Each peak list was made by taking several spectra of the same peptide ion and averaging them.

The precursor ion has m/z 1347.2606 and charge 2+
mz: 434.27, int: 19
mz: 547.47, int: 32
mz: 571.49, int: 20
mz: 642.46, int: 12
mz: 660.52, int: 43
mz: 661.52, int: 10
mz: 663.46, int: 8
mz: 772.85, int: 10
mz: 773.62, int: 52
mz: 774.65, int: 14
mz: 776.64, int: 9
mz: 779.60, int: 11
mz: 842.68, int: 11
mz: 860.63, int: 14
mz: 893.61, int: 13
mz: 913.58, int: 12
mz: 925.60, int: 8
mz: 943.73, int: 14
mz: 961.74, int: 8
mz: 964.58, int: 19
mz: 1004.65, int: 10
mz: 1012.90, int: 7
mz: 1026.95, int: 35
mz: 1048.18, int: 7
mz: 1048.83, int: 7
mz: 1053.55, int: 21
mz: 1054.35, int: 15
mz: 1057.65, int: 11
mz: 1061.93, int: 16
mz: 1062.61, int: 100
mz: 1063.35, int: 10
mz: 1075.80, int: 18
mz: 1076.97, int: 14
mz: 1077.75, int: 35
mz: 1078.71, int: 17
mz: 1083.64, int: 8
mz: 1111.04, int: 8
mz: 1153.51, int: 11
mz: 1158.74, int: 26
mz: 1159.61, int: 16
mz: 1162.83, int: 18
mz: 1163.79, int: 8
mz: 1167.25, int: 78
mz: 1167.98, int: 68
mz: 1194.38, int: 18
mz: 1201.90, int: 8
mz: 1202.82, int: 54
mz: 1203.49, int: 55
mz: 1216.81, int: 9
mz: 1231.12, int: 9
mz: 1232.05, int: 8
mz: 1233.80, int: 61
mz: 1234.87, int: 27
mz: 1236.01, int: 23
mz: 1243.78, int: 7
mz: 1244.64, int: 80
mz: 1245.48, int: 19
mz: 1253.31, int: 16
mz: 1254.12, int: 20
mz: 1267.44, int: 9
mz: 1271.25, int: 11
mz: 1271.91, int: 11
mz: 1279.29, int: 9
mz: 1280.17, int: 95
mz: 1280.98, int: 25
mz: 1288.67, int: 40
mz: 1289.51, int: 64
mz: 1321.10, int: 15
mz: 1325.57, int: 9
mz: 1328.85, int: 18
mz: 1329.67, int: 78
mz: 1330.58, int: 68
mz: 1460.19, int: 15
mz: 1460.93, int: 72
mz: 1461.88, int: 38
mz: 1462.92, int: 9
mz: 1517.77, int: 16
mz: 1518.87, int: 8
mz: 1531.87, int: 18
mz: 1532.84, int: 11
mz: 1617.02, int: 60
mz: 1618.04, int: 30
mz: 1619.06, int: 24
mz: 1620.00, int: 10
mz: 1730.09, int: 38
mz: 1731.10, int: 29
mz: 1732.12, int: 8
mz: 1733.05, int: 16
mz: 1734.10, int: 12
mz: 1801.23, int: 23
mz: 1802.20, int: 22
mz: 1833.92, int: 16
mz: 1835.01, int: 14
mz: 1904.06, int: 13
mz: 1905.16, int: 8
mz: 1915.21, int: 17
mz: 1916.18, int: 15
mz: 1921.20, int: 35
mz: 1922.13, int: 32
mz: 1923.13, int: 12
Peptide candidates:
- [iTRAQ8plex]-EIILSTNSGQIGVLANHAPIATAV: near certain, 99%
PTMs: an iTRAQ 8-plex tag on the N-terminus
Chemical formula: C112[13C]7H201N32[15N]O37
Calculated monoisotopic mass: 2692.5066 Da
Intensity explained: 50%
Bond coverage: 17 of 23
Residues the ladder does not order: G9-I11, G12-V13, P19-I20, A21-T22, A23-V24
Peak assignments:
* 434.27 = b1
* 547.47 = b2
* 571.49 = y6
* 642.46 = y7 or b3-H2O
* 660.52 = b3
* 661.52 = b3 isotope
* 773.62 = b4
* 774.65 = b4 isotope
* 779.60 = y8
* 842.68 = b5-H2O
* 860.63 = b5
* 893.61 = y9
* 943.73 = b6-H2O
* 961.74 = b6
* 964.58 = y10
* 1026.95 = b17 2+
* 1057.65 = b7-H2O
* 1075.80 = b7
* 1076.97 = b7 isotope
* 1077.75 = y11
* 1078.71 = y11 isotope
* 1162.83 = b8
* 1163.79 = b8 isotope
* 1167.25 = b20 2+
* 1202.82 = b21 2+ or b9-NH3
* 1233.80 = y13
* 1234.87 = y13 isotope
* 1253.31 = b22 2+
* 1328.85 = y14-H2O
* 1460.93 = b11
* 1461.88 = b11 isotope
* 1531.87 = y16
* 1532.84 = y16 isotope
* 1617.02 = b13
* 1618.04 = b13 isotope
* 1730.09 = b14
* 1731.10 = b14 isotope
* 1733.05 = y18
* 1734.10 = y18 isotope
* 1801.23 = b15
* 1802.20 = b15 isotope
* 1904.06 = y20-NH3
* 1905.16 = y20-NH3 isotope
* 1915.21 = b16
* 1916.18 = b16 isotope
* 1921.20 = y20
* 1922.13 = y20 isotope

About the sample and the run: Sampled organism(s): Arabidopsis thaliana. The experiment used CID for fragmentation. MS2 resolution: low (0.5 m/z tolerance).